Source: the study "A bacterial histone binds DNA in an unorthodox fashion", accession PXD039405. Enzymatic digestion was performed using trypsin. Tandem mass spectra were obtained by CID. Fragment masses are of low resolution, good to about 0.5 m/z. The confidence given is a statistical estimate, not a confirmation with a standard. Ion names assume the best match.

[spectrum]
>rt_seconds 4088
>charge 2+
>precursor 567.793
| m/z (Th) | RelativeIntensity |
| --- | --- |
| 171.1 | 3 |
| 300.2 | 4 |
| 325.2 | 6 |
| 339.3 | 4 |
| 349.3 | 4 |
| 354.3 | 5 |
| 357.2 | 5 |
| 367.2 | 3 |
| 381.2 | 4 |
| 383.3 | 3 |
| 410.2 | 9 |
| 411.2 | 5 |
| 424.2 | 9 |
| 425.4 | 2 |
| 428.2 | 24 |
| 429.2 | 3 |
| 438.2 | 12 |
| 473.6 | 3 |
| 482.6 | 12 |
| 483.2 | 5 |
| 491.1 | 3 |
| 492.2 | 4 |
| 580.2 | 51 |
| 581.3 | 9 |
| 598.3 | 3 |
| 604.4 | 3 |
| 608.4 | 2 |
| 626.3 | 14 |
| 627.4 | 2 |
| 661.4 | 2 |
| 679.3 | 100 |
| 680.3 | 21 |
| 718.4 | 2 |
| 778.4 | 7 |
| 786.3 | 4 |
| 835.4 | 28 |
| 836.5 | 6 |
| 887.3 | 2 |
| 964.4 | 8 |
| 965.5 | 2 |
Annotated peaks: y3 +TTK (349.3) | y5 +AC(cam) (580.2) | y6 +V (679.3) | y7 +V (778.4) | y8 +G (835.4) | y9 +E (964.4) | y9++ (482.6) | b2 +GL (171.1) | b3 +E (300.2) | b4 +G (357.2) | b7 +VVA (626.3) | b8 +C(cam) (786.3) | b9 +T (887.3) | y4-H2O (491.1) | y4-NH3 (492.2) | y6-H2O (661.4) | b4-H2O (339.3) | b5-H2O (438.2) | b7-H2O (608.4) | a5 (428.2) | a7 (598.3) | y5 M+1 (581.3) | b7 M+1 (627.4) | y6 M+1 (680.3) | y8 M+1 (836.5) | y9 M+1 (965.5)
ID: GLEGVVAC(cam)TTK [0.99]
PTMs: carbamidomethylation on C8
Molecular formula: C47H83N13O17S
Calculated monoisotopic mass: 1133.5751 Da
Cleavages seen: 8 of 10
Precursor neutral mass: 1133.571 Da
Order not shown by the fragments: G1-L2, T10-K11